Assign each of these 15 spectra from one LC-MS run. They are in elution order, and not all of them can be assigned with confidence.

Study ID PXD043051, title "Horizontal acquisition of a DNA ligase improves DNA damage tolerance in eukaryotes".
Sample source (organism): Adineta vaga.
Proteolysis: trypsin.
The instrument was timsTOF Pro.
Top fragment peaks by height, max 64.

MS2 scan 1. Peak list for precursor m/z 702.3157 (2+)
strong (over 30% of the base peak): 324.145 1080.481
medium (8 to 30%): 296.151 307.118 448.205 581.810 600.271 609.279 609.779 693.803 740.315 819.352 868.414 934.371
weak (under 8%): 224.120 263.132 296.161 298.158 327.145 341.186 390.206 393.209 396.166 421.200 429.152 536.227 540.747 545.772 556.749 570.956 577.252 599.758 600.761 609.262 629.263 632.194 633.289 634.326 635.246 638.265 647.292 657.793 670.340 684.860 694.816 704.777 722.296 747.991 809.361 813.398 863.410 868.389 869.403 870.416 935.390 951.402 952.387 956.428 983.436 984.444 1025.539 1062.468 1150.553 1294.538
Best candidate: none found

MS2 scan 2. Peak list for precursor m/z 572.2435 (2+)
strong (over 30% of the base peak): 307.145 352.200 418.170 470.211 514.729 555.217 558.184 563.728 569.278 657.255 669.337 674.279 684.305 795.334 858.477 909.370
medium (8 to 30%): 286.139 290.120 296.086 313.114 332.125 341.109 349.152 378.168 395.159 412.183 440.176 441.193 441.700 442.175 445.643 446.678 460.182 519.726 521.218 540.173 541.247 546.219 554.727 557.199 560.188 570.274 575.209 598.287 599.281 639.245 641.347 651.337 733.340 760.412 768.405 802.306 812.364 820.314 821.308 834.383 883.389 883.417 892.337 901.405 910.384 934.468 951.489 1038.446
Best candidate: DFS[-18.0106]QDVYC[+57.0215]K
Estimated confidence: 0.85
Other contenders: D[-18.0106]FSQDVYC[+57.0215]K (0.05)
Stretches of unproven order: C8-K9
Ion assignments for the leading candidate:
* 290.12 = y2-NH3
* 307.15 = y2
* 313.11 = int S[-18.0106]QD
* 332.13 = b3
* 378.17 = int DVY
* 412.18 = int S[-18.0106]QDV
* 441.19 = y7²⁺
* 442.18 = b4-H2O
* 460.18 = b4
* 470.21 = y3
* 514.73 = y8²⁺
* 557.20 = b5-H2O
* 558.18 = b5-NH3
* 563.73 = precursor-NH3²⁺
* 569.28 = y4
* 575.21 = b5
* 657.26 = b6-NH3
* 674.28 = b6
* 684.31 = y5
* 795.33 = y6-NH3
* 812.36 = y6
* 820.31 = b7-NH3

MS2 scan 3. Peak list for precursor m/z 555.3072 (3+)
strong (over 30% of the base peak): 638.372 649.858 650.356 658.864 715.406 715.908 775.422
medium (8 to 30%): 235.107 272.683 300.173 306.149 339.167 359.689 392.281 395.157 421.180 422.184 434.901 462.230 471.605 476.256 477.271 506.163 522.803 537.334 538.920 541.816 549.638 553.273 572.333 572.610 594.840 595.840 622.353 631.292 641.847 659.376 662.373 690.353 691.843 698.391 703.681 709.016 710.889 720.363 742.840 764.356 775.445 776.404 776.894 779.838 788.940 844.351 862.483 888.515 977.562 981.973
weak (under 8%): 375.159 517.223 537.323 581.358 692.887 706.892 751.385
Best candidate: SFIQDK[+57.0215]IHGLVGHR
Estimated confidence: 0.75
Other contenders: n/a
Ion assignments:
* 235.11 = b2
* 476.26 = b4
* 477.27 = y12³⁺
* 537.32 = y9²⁺
* 549.64 = precursor-NH3³⁺
* 581.36 = y5
* 594.84 = y10²⁺
* 638.37 = y6
* 649.86 = y11-H2O²⁺
* 650.36 = y11-NH3²⁺
* 658.86 = y11²⁺
* 706.89 = y12-NH3²⁺
* 715.41 = y12²⁺
* 715.91 = y12²⁺ 13C
* 775.42 = y7
* 776.40 = b6
* 788.94 = y13²⁺
* 888.52 = y8

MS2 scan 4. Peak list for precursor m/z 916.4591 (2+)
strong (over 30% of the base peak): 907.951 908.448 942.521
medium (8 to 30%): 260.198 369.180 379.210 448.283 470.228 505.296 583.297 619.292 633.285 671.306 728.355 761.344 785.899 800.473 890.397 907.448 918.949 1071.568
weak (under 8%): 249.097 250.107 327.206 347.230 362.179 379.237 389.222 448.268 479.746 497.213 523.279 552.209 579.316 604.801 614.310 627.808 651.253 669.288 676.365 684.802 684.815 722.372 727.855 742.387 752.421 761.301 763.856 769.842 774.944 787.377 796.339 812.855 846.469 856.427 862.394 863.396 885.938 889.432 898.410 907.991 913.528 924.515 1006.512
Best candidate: PGVDTYQEPPKDGTSLK
Estimated confidence: 0.99
Other contenders: n/a
Stretches of unproven order: P1-D4, P9-D12, L16-K17
Ion assignments:
* 260.20 = y2
* 347.23 = y3
* 369.18 = b4
* 448.28 = y4
* 470.23 = b5
* 505.30 = y5
* 633.29 = b6
* 761.34 = b7
* 862.39 = a8
* 863.40 = a8 13C
* 890.40 = b8
* 907.45 = precursor-H2O²⁺
* 907.95 = precursor-NH3²⁺
* 924.52 = y9-H2O
* 942.52 = y9
* 1071.57 = y10

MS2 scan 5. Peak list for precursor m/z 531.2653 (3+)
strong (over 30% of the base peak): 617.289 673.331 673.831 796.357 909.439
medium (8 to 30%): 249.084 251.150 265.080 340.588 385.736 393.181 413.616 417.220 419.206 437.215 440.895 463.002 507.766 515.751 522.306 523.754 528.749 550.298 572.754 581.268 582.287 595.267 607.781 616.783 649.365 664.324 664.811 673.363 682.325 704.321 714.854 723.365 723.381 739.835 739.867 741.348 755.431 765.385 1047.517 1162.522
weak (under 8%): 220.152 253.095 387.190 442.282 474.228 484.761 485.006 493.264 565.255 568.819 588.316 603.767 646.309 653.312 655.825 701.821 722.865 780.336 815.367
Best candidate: no peptide assigned

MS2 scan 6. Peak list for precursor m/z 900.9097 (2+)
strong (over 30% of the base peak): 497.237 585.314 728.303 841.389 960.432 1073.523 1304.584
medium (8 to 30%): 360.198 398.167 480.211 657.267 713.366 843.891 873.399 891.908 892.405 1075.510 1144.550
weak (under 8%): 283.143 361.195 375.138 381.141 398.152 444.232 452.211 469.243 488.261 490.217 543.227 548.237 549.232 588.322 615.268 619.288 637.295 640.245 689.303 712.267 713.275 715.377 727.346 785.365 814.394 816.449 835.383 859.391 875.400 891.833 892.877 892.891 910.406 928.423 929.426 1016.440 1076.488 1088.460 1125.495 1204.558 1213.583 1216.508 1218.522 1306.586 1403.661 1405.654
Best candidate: NPADVC[+57.0215]AISC[+57.0215]QPQGQR
Estimated confidence: 0.99
Other contenders: n/a
Stretches of unproven order: P2-A3, G14-R16
Ion assignments:
* 283.14 = b3
* 360.20 = y3
* 381.14 = b4-NH3
* 398.17 = b4
* 444.23 = int VC[+57.0215]AI
* 469.24 = a5
* 480.21 = b5-NH3
* 488.26 = y4
* 497.24 = b5
* 543.23 = int PADVC[+57.0215]
* 585.31 = y5
* 640.25 = b6-NH3
* 657.27 = b6
* 713.37 = y6
* 728.30 = b7
* 835.38 = y15-NH3²⁺
* 841.39 = b8
* 843.89 = y15²⁺
* 873.40 = y7
* 891.91 = precursor-H2O²⁺
* 892.41 = precursor-NH3²⁺
* 910.41 = b9-H2O
* 928.42 = b9
* 960.43 = y8
* 1073.52 = y9
* 1088.46 = b10
* 1144.55 = y10
* 1216.51 = b11
* 1304.58 = y11
* 1403.66 = y12

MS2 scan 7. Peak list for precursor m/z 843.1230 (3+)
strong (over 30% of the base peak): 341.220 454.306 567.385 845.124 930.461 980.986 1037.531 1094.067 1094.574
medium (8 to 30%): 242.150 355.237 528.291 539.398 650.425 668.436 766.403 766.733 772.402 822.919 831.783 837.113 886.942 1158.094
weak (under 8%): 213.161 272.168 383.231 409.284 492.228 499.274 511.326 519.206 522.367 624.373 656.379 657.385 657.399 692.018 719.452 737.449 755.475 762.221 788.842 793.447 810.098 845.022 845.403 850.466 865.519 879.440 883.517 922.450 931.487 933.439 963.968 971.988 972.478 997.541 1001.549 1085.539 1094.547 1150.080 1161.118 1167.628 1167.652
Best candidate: VLQLITSQGQEYAVFGHKPQQR
Estimated confidence: 0.99
Other contenders: n/a
Stretches of unproven order: G9-Y12, A13-V14, P19-R22
Ion assignments:
* 213.16 = b2
* 242.15 = int LQ
* 341.22 = b3
* 355.24 = int LQL
* 454.31 = b4
* 499.27 = y8²⁺
* 528.29 = y4
* 567.39 = b5
* 650.43 = b6-H2O
* 656.38 = y5
* 668.44 = b6
* 737.45 = b7-H2O
* 755.48 = b7
* 772.40 = y20³⁺
* 793.45 = y6
* 810.10 = y21³⁺
* 822.92 = y14²⁺
* 837.11 = precursor-H2O³⁺
* 850.47 = y7
* 865.52 = b8-H2O
* 883.52 = b8
* 886.94 = y15²⁺
* 930.46 = y16²⁺
* 971.99 = y17-H2O²⁺
* 972.48 = y17-NH3²⁺
* 980.99 = y17²⁺
* 997.54 = y8
* 1037.53 = y18²⁺
* 1085.54 = y19-NH3²⁺
* 1094.07 = y19²⁺
* 1094.57 = y19²⁺ 13C
* 1158.09 = y20²⁺
* 1167.63 = y10

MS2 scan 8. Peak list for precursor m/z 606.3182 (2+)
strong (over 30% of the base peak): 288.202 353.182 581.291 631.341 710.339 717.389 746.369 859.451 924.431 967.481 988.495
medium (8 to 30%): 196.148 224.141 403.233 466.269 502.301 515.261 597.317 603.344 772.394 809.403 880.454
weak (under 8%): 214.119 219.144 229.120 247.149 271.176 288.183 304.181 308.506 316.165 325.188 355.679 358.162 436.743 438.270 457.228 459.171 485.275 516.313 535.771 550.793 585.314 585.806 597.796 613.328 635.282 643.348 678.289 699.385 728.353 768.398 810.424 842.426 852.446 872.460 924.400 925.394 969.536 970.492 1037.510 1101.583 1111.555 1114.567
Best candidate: no reliable match

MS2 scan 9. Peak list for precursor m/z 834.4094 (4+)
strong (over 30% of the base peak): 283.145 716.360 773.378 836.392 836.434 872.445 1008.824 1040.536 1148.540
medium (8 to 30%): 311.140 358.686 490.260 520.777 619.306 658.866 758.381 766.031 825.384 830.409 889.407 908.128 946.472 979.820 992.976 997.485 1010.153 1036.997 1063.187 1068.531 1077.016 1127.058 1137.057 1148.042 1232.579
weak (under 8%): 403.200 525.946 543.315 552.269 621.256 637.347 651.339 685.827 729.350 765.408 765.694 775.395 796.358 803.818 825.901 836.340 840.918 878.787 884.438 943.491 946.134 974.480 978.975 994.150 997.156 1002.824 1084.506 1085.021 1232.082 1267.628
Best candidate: no reliable match

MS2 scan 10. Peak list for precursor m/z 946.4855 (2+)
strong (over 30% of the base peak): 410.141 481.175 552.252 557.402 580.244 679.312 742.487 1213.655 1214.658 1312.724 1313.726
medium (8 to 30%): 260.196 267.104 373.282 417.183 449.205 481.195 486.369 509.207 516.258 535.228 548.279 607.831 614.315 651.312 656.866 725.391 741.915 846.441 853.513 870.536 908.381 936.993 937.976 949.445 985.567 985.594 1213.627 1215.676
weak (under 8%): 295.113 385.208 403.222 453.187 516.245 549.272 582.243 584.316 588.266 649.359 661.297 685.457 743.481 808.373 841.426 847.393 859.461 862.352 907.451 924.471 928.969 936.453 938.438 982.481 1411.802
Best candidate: YMDAVVNNN[+0.9840]QGQALLLK
Estimated confidence: 0.45
Other contenders: YMDAVVNN[+0.9840]NQGQALLLK (0.35); YMDAVVN[+0.9840]NNQGQALLLK (0.15)
Ion assignments for the leading candidate:
* 260.20 = y2
* 295.11 = b2
* 373.28 = y3
* 385.21 = int DAVV
* 410.14 = b3
* 417.18 = int MDAV
* 481.18 = b4
* 486.37 = y4
* 552.25 = a5
* 557.40 = y5
* 580.24 = b5
* 656.87 = y12²⁺
* 661.30 = b6-H2O
* 679.31 = b6
* 685.46 = y6
* 741.92 = y14²⁺
* 742.49 = y7
* 853.51 = y8-NH3
* 870.54 = y8
* 937.98 = precursor-NH3²⁺
* 985.57 = y9
* 1213.66 = y11
* 1214.66 = y11 13C
* 1312.72 = y12
* 1313.73 = y12 13C
* 1411.80 = y13

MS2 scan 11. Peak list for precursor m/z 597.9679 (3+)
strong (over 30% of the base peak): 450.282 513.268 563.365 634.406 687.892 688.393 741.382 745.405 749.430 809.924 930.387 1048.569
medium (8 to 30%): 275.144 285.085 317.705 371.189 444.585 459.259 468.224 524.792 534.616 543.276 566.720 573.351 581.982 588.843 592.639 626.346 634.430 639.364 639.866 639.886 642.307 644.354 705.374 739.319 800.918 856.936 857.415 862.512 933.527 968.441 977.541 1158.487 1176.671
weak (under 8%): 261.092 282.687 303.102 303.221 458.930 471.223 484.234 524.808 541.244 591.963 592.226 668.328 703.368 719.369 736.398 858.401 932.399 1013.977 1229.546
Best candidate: [+27.9949]-MEEPTKADIDAIFKR
Estimated confidence: 0.75
Other contenders: n/a
Ion assignments:
* 261.09 = a2
* 317.71 = y5²⁺
* 450.28 = y3
* 458.93 = y12³⁺
* 513.27 = int PTKAD
* 524.79 = y9²⁺
* 563.37 = y4
* 588.84 = y10²⁺
* 591.96 = precursor-H2O³⁺
* 626.35 = int PTKADI
* 634.41 = y5
* 639.36 = y11²⁺
* 639.87 = y11²⁺ 13C
* 687.89 = y12²⁺
* 749.43 = y6
* 862.51 = y7
* 930.39 = b8
* 977.54 = y8
* 1048.57 = y9
* 1158.49 = b10
* 1176.67 = y10

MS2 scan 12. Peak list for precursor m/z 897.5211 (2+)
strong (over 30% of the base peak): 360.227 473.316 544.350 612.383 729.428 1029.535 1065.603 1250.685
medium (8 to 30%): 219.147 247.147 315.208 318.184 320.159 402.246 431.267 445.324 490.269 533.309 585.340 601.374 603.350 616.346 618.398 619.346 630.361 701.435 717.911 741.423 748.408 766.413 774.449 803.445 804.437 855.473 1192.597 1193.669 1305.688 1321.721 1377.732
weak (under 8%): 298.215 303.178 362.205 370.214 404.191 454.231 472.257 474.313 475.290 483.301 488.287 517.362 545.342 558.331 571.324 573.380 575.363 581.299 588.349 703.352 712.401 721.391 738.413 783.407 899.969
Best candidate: unknown

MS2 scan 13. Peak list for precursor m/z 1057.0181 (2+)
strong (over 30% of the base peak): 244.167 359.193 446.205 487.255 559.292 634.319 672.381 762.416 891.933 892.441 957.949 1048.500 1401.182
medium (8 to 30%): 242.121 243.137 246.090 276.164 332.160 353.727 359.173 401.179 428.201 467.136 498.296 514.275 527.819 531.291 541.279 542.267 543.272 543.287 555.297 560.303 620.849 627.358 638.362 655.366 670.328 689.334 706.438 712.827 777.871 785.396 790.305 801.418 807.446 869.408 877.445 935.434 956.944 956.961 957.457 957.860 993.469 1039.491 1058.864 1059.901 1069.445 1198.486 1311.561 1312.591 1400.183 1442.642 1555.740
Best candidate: unidentified

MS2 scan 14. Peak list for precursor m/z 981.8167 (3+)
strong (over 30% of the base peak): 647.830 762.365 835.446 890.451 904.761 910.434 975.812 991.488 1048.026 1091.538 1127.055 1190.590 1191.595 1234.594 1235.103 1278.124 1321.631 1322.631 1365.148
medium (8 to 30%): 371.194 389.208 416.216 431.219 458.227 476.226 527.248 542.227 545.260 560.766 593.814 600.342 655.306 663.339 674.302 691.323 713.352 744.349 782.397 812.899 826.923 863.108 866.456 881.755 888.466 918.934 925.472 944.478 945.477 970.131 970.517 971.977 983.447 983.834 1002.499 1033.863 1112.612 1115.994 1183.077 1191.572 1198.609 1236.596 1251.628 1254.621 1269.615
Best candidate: unknown

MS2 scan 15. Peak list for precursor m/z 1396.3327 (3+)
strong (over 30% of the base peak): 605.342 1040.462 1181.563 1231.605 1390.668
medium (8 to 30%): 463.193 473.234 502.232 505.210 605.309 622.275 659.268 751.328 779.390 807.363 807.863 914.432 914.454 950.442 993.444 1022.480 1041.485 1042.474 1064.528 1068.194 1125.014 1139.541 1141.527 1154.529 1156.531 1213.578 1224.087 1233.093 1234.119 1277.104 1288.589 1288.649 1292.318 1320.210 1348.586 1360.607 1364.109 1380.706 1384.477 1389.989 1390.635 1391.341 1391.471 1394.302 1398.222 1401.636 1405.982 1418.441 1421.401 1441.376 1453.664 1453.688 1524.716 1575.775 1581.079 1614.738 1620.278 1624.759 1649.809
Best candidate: no confident match